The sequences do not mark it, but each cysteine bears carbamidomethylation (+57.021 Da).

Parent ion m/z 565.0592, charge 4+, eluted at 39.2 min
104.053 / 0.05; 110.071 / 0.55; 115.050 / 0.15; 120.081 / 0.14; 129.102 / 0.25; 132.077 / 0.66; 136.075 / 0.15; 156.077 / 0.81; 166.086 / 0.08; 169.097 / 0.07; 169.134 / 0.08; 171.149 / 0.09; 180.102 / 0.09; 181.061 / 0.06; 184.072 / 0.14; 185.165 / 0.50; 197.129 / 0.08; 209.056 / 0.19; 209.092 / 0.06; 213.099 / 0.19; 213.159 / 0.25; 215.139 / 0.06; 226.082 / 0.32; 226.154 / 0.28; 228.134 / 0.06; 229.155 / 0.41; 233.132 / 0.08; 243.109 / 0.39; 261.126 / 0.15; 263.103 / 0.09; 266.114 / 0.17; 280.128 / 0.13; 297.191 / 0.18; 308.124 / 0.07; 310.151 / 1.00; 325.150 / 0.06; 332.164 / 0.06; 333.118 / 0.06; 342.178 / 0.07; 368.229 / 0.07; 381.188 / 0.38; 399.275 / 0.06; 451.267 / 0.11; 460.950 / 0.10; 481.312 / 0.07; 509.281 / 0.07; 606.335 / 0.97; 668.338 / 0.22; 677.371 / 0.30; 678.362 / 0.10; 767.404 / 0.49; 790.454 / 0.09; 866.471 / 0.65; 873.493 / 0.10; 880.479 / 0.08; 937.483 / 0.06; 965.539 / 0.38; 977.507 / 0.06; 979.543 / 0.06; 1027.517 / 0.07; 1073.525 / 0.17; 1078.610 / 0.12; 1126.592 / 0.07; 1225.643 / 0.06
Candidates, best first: {"NQVVPRADLDVIM[Oxidation]IAPKAPGH": "high"}
PTMs: oxidation on M13
Precursor mass error: +1.2 ppm
Matched intensity: 61%
Source protein: Ketol-acid reductoisomerase (NADP(+)) (ilvC, Q9HVA2)
Organism: Pseudomonas aeruginosa
Cleavage: one end was not made by the enzyme
Order not shown by the fragments: N1-Q2, V4-I12
Peak assignments: 104.053 is imm. M | 110.071 is imm. H | 156.077 is y1 | 169.097 is AP internal | 169.134 is VP-CO internal | 185.165 is VI-CO internal | 197.129 is VP internal | 213.099 is y2 | 213.159 is VI internal | 226.082 is b2-NH3 | 226.154 is PK internal | 228.134 is QV internal | 233.132 is IM[Oxidation]-CO internal | 243.109 is b2 | 261.126 is IM[Oxidation] internal | 297.191 is APK internal | 310.151 is y3 | 325.150 is b3-NH3 | 332.164 is M[Oxidation]IA internal | 342.178 is b3 | 368.229 is APKA internal | 381.188 is y4 | 451.267 is PKAPG internal | 509.281 is y5 | 606.335 is y6 | 668.338 is PRADLD internal | 677.371 is y7 | 790.454 is y8 | 873.493 is y9-CH4SO | 937.483 is y9 | 965.539 is b18-H2O++

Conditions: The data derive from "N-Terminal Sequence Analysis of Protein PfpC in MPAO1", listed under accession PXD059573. Material from Pseudomonas aeruginosa PAO1 was analysed. A Coomassie-stained gel band of the protein PfpC from Pseudomonas aeruginosa MPAO1 was digested in-gel and analysed by LC-MS/MS. The aim was to map its N-terminal sequence and detect its degradation. The sample: strain: MPAO1; extract: in-gel protease digest. The protease used was chymotrypsin. Instrument used: Q Exactive HF.